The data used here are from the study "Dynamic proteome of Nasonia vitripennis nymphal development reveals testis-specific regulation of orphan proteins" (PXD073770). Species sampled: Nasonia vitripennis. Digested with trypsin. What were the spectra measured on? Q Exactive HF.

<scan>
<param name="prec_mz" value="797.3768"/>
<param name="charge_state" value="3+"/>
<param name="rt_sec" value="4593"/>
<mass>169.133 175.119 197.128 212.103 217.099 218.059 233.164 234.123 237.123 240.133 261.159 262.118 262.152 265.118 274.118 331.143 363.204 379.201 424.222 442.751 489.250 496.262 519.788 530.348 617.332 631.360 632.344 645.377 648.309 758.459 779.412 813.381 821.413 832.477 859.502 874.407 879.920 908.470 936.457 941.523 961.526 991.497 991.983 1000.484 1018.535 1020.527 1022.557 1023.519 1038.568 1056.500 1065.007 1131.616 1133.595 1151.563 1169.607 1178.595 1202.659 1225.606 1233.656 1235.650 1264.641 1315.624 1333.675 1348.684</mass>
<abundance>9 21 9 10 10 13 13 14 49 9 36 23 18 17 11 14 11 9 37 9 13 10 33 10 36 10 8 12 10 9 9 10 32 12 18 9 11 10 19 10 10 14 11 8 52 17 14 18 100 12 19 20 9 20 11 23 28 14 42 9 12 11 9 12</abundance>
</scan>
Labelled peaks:
- 175.119: y1
- 234.123: a2
- 262.118: b2
- 530.348: y4
- 617.332: y10(2+)
- 645.377: y5
- 758.459: y6
- 859.502: y7
- 936.457: y15(2+)
- 1022.557: y8
- 1056.500: y18-NH3(2+)
- 1065.007: y18(2+)
- 1233.656: y10
- 1348.684: y11
Proposed peptides:
1. FNGEADNFFDPNYTLDINKR (prob. 99%)
PTMs: none; Molecular formula: C107H152N28O35; Theoretical neutral mass: 2389.0975 Da; Bonds covered: 10 of 19; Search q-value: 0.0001; Observed mass: 2389.109 Da